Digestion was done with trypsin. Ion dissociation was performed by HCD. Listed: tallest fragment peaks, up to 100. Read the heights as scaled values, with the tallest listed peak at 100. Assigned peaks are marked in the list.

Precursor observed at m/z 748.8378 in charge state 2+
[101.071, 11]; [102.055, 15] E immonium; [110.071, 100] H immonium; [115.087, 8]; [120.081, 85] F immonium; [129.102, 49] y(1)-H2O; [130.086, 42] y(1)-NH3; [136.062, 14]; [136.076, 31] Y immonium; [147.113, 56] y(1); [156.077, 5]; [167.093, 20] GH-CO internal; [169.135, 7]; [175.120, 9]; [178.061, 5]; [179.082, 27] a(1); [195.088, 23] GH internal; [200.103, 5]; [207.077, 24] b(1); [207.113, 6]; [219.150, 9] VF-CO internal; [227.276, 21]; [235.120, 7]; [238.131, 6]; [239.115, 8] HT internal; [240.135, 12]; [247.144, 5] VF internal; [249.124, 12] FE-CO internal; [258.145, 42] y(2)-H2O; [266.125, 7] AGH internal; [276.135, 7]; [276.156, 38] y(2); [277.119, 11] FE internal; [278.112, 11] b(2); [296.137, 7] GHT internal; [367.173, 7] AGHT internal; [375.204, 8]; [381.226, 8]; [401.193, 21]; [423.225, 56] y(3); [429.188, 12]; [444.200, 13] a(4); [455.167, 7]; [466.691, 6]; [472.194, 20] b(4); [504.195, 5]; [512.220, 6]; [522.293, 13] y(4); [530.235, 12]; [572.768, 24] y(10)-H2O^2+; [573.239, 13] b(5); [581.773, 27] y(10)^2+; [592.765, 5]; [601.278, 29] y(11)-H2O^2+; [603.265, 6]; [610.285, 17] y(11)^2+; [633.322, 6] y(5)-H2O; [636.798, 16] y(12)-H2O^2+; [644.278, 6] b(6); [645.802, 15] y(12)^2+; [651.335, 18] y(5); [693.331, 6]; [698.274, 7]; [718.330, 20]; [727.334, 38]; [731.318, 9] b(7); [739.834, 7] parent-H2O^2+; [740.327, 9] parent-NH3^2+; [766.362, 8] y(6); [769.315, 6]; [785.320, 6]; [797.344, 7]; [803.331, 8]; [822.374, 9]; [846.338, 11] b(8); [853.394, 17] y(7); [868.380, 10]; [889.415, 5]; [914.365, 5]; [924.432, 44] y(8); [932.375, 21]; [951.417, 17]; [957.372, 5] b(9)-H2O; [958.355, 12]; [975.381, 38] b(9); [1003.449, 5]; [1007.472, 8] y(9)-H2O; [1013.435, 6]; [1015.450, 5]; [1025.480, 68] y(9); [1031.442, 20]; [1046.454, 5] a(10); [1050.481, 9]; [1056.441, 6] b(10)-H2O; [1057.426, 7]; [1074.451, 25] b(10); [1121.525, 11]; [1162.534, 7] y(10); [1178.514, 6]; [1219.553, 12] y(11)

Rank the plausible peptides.
(+43.01)-YAGHTASDEVFEK, probability 90%

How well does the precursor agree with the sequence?
The computed m/z is 748.8362; the error is therefore +2.1 ppm.

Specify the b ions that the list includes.
b1, b2, b4, b5, b6, b7, b8, b9 and b10.

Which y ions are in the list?
y1, y2, y3, y4, y5, y6, y7, y8, y9, y10, y11 and y12.

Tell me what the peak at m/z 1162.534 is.
Ion: y(10). m/z: 1162.534. Corresponds to the last 10 residues (HTASDEVFEK), charge 1+.